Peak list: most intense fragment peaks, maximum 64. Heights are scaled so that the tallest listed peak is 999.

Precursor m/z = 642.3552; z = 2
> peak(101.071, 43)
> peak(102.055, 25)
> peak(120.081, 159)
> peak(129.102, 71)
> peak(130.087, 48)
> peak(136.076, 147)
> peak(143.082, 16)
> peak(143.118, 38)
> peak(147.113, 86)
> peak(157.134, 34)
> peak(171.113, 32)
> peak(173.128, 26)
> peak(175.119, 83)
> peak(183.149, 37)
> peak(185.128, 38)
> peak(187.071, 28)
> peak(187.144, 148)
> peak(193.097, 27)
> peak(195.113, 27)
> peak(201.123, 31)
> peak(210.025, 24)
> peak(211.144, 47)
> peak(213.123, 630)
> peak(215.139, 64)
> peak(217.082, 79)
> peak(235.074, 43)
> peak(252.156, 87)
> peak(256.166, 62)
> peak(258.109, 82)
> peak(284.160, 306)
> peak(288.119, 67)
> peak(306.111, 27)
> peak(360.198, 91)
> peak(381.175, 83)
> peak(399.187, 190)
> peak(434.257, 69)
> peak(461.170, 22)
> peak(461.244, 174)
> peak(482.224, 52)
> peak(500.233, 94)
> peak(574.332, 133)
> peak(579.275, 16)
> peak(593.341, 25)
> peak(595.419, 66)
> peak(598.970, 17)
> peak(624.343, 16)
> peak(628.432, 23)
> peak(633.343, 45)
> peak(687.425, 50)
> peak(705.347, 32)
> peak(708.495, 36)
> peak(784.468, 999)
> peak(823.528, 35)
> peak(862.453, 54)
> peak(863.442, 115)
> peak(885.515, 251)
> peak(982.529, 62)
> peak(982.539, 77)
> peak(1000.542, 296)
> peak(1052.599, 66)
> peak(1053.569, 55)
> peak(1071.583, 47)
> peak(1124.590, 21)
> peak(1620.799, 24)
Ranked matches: {"(fo)-LAADTPLLTGQR": "probable, 85%", "something unlisted": "outside chance, 15%"}
Molecular formula: C55H94N16O19; Monoisotopic mass: 1282.6881 Da; Error: +6.0 ppm; Intensity explained: 74%; Observed mass: 1282.696 Da; Order not fixed by the main ion series: L1-A2, P6-L7, G10-Q11
Ion assignments:
mz,ion
784.468,y7
213.123,b2
284.160,b3
1000.542,y9
885.515,y8
399.187,b4
461.244,y4
187.144,LT-CO internal
574.332,y5
500.233,b5
360.198,y3
381.175,b4-H2O
175.119,y1
258.109,AAD internal
217.082,DT internal
434.257,y8-H2O++
288.119,ADT internal
215.139,LT internal
982.529,y9-H2O
256.166,a3
1053.569,y10-H2O
482.224,b5-H2O
1071.583,y10
211.144,PL internal
633.343,parent-H2O++
101.071,Q immonium
185.128,a2
183.149,PL-CO internal
187.071,AD internal
195.113,b2-H2O
143.082,AA internal
579.275,b6-H2O

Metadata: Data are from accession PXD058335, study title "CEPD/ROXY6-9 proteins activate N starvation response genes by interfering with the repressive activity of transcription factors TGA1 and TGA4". Sample species: Arabidopsis thaliana. Sample conditions: strain: Col-0; material: root; treatment: biotin 150 µM, 1 h; extract: streptavidin pull-down of biotinylated proteins. The proteins had been digested by trypsin. The instrument used was Q Exactive HF. The peak lists were processed by MaxQuant, which moves fragments of known charge to their 1+ m/z.